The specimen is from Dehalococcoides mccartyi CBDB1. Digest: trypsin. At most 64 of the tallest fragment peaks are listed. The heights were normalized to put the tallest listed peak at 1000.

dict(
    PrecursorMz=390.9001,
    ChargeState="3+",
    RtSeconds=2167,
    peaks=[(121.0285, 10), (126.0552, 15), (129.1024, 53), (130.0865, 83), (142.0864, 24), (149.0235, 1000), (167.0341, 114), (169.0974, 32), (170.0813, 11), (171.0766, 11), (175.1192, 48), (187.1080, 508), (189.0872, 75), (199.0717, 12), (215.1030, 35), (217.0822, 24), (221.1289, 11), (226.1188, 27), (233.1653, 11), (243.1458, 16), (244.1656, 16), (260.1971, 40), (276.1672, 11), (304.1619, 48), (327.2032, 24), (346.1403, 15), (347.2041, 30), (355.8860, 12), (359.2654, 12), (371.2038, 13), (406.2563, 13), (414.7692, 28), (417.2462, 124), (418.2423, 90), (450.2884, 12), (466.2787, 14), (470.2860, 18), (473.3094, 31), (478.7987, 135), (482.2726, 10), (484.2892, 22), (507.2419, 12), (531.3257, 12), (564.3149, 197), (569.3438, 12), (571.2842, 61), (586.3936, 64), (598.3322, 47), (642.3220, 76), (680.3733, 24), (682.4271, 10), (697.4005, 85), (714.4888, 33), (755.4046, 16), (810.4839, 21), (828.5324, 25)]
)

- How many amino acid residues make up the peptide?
  Residue count: 11.

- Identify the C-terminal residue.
  K = lysine.

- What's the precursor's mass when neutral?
  With 1.00728 as the proton mass, (m/z − 1.00728) × 3 = 1169.678 Da.

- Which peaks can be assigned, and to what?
    260.1971 y2 +IK
  359.2654 y3 +V
  473.3094 y4 +N
  586.3936 y5 +I
  714.4888 y6 +K
  828.5324 y7 +N
  414.7692 y7++
  450.2884 y8++ +A
  478.7987 y9++ +G
  215.1030 b2 +DV
  129.1024 y1-H2O
  130.0865 y1-NH3
  406.2563 y7-NH3++
  470.2860 y9-NH3++
  680.3733 b7-H2O
  187.1080 a2
  327.2032 internal INV
  371.2038 internal GANK

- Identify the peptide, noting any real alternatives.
  DVGANKINVIK (prob. 99%)
Another precursor seems to contribute: ARVEDALAATR [z=3] - y1 175.1192, y2 276.1672, y3 347.2041, y4 418.2423, y5 531.3257, b5 571.2842, b6 642.3220, b7 755.4046